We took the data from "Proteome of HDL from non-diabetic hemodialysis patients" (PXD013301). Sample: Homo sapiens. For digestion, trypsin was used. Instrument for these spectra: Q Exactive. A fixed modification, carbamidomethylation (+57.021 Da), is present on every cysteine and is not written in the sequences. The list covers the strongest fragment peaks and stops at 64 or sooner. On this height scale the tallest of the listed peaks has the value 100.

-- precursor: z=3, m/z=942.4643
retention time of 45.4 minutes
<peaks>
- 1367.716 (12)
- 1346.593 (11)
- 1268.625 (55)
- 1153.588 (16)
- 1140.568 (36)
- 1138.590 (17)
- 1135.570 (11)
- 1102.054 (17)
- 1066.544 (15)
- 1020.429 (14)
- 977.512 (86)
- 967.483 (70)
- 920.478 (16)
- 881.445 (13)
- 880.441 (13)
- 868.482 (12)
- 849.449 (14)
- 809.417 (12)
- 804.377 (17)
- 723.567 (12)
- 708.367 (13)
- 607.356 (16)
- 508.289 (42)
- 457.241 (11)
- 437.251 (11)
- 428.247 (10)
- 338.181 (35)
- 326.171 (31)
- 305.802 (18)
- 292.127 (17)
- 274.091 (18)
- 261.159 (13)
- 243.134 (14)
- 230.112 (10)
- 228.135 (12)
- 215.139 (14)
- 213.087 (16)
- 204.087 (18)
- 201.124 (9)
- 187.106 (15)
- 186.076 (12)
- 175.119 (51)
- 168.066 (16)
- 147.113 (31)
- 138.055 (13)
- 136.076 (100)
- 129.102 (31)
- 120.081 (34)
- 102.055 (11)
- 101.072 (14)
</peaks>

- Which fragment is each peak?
  101.072 a2, 136.076 imm Y, 175.119 y1, 213.087 int(PD), 228.135 b3, 292.127 int(GAY), 326.171 int(PDL), 338.181 y2, 437.251 y3, 508.289 y4, 607.356 y5, 849.449 y7, 920.478 y8, 977.512 y9, 1020.429 b10, 1140.568 y10, 1268.625 y12, 1367.716 y13

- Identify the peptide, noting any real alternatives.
  GAVDIDDNGYPDLIVGAYGANQVAVYR (prob. 0.99)
Probably co-isolated: LELELRPTGEIEQYSVSATYELQR, 3+, precursor 942.15. Ions: 243.134 b2, 708.367 y5, 809.417 y6, 967.483 y8, 1153.588 y10